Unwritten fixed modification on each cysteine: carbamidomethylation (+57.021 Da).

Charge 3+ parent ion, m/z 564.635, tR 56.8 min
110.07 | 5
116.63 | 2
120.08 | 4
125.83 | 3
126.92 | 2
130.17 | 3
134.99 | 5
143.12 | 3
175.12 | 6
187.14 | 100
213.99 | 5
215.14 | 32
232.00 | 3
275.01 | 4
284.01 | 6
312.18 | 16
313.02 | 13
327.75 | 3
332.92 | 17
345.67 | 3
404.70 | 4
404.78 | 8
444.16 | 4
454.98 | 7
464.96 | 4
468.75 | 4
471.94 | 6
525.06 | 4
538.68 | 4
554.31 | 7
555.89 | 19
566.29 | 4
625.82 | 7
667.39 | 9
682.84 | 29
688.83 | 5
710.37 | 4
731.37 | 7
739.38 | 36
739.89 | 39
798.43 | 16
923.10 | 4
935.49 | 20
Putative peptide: TLLNSEVHMLLEHR
Match confidence: 0.99
PTMs: none | Intensity explained: 58% | Protein: DNA-directed RNA polymerase II subunit RPB4 (POLR2D, O15514) | Protein positions: 31-44 | Organism: Homo sapiens | Order not shown by the fragments: T1-L2, S5-V7, L11-E12
Fragment matches:
ion	m/z
H immonium	110.07
y1	175.12
a2	187.14
b2	215.14
y2	312.18
y4	554.31
y10^2	625.82
y5	667.39
y11^2	682.84
y12^2	739.38
y6	798.43
y7	935.49

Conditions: organism=Homo sapiens. Fragment ions were generated by HCD.